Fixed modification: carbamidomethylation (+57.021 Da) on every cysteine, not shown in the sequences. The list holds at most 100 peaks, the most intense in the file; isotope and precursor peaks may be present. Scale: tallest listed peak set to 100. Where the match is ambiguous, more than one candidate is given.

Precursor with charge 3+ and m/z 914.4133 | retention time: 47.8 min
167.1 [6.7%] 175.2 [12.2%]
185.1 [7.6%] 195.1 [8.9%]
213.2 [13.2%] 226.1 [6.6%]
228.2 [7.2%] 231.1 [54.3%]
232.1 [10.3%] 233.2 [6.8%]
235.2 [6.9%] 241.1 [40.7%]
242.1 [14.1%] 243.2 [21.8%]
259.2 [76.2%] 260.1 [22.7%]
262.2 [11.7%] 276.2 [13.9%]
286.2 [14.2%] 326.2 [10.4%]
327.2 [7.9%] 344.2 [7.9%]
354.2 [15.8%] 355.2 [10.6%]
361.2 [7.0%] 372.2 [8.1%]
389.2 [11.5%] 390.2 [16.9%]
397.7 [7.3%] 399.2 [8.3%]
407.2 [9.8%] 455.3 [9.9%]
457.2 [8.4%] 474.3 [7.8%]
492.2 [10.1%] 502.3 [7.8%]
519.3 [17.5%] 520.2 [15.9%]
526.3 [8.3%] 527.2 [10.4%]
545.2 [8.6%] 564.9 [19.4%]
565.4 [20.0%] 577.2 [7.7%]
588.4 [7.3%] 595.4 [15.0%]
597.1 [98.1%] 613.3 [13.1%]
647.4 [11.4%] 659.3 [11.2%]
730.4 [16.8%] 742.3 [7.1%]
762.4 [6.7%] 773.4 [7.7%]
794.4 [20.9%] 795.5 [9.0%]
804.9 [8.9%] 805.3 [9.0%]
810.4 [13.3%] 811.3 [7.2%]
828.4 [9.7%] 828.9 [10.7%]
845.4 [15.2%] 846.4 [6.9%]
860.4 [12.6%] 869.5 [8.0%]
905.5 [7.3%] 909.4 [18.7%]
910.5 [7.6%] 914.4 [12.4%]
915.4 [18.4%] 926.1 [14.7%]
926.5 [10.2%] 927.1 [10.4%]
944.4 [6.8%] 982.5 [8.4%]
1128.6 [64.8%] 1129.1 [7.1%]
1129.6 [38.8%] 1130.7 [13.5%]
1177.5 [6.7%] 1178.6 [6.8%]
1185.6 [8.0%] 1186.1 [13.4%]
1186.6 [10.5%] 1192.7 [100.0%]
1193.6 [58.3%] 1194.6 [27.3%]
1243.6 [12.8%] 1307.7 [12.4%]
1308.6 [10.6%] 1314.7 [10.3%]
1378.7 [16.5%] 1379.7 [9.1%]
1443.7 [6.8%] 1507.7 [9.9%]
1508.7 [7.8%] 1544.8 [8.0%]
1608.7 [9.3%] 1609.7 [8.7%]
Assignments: 175.2 [y1]; 231.1 [a2]; 241.1 [b2-H2O]; 259.2 [b2]; 262.2 [y2]; 344.2 [a3]; 354.2 [b3-H2O]; 372.2 [b3]; 390.2 [y3]; 397.7 [y6^2]; 455.3 [y7^2]; 502.3 [y4-NH3]; 519.3 [y4]; 526.3 [b5-H2O]; 527.2 [b5-NH3]; 597.1 [y10^2]; 613.3 [b6-H2O]; 647.4 [y5]; 794.4 [y6]; 795.5 [y6+i]; 805.3 [y14^2]; 909.4 [y7]; 910.5 [y7+i]; 926.1 [y16^2]; 982.5 [y17^2]; 1185.6 [y21^2]; 1192.7 [y10]; 1193.6 [y10+i]; 1307.7 [y11]; 1308.6 [y11+i]; 1378.7 [y12]; 1379.7 [y12+i]; 1507.7 [y13]; 1508.7 [y13+i]; 1608.7 [y14]; 1609.7 [y14+i]
First choice: EELN[Deamidated]GSFLNQTEADPSVDM[Oxidation]KEQSR (prob. 85%); else EELNGSFLN[Deamidated]QTEADPSVDM[Oxidation]KEQSR (prob. 5%); else EELNGSFLNQ[Deamidated]TEADPSVDM[Oxidation]KEQSR (prob. 5%)
PTMs: deamidation on N4 and oxidation on M19
Error: +1.7 ppm
Explained intensity: 50%
Backbone bonds with an ion: 16 of 23
Protein: Serine/arginine repetitive matrix protein 2 (Srrm2, Q8BTI8)
Stretches of unproven order: N4-F7, N9-Q10, P15-V17

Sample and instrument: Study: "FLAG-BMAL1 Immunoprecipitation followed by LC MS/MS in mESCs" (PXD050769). Species of origin: Mus musculus. The sample: strain: embryonic stem cells; material: nuclear extract; genotype: FLAG-BMAL1 expressing; treatment: anti-FLAG immunoprecipitation; extract: anti-FLAG pull-down, on-bead tryptic digest. Digestion was done with trypsin. Acquisition: HCD on LTQ Orbitrap. Fragment masses are of low resolution, good to about 0.5 m/z.